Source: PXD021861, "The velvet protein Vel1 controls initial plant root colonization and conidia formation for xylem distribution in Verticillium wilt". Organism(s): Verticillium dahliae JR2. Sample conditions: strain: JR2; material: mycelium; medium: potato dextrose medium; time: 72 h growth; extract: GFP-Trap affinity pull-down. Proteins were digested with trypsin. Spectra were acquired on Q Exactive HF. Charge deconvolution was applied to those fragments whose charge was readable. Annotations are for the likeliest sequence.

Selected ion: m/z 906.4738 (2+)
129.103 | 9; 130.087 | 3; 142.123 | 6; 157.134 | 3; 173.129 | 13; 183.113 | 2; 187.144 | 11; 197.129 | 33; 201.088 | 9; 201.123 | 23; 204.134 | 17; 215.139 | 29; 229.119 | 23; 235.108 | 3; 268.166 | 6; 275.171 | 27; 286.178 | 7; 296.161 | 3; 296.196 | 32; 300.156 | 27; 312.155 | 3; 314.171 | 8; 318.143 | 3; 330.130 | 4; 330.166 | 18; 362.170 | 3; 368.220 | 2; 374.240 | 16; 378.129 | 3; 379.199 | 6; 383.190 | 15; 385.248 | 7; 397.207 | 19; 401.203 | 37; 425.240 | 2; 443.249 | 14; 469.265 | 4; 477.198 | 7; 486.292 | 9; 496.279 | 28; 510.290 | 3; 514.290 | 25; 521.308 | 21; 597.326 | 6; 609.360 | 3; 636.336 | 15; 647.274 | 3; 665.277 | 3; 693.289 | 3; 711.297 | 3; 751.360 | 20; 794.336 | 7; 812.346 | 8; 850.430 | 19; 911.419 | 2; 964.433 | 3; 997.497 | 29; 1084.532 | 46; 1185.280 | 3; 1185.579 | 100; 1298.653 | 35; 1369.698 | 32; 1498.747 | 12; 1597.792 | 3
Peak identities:
204.134	y2 +GK
275.171	y3 +A
374.240	y4 +V
521.308	y5 +F
636.336	y6 +D
751.360	y7 +D
850.430	y8 +V
997.497	y9 +F
1084.532	y10 +S
1185.579	y11 +T
1298.653	y12 +I
1369.698	y13 +A
1498.747	y14 +E
215.139	b2 +IT
443.249	b4 +VE
514.290	b5 +A
129.103	y1-H2O
130.087	y1-NH3
197.129	b2-H2O
296.196	b3-H2O
425.240	b4-H2O
496.279	b5-H2O
609.360	b6-H2O
187.144	a2
486.292	a5
173.129	int. TV-CO
183.113	int. TV-H2O
201.088	int. EA
201.123	int. TV
229.119	int. VE
235.108	int. SF
268.166	int. AIT-H2O
286.178	int. AIT
296.161	int. EAI-H2O
300.156	int. VEA
312.155	int. TVE-H2O
314.171	int. EAI
330.130	int. VDD
330.166	int. TVE
362.170	int. FVD
378.129	int. DDF
401.203	int. TVEA
477.198	int. FVDD
Peptide matches:
* ITVEAITSFVDDFVAGK: 0.99
PTMs: none; Formula: C83H130N18O27; Calculated monoisotopic mass: 1810.9353 Da; Mass error: -1.2 ppm; Explained intensity: 88%; Cleavages seen: 14 of 16; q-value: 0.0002; Precursor neutral mass: 1810.933 Da; Stretches of unproven order: I1-T2, G16-K17